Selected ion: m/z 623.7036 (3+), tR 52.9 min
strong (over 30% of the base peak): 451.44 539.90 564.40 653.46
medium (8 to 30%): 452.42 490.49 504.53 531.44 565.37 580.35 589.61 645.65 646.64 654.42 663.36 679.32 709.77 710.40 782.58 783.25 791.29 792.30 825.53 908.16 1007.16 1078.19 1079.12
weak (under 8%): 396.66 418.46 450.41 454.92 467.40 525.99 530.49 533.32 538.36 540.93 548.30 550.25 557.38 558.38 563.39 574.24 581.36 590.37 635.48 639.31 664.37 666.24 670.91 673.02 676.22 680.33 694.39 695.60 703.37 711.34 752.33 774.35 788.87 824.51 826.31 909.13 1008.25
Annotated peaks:
* 451.44 = y1
* 564.40 = y2
* 663.36 = y3
* 791.29 = y4
* 504.53 = b6++
* 539.90 = b7++
* 653.46 = b9++
* 709.77 = b10++
* 452.42 = y1 iso1
* 565.37 = y2 iso1
* 664.37 = y3 iso1
* 792.30 = y4 iso1
Candidate: [+304.2054]-LIDDM[+15.9949]VAQVLK[+304.2054]
Conf.: high
Error: -0.7 ppm
Matched intensity: 53%
Bonds covered: 5 of 10
Protein: Isocitrate dehydrogenase [NADP], mitochondrial (Idh2, P56574)
Position in protein: 289-299
Observed mass: 1868.089 Da
Order not fixed by the main ion series: L1-V6

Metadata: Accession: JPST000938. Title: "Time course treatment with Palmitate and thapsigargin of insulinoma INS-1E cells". Sampled organism(s): Rattus rattus. Conditions of this sample: material: INS-1E insulinoma cells; strain: INS-1E. Proteolysis was carried out with trypsin. Tandem mass spectra were obtained on LTQ Orbitrap Velos by means of CID fragmentation. Fragment masses are of low resolution, good to about 0.5 m/z.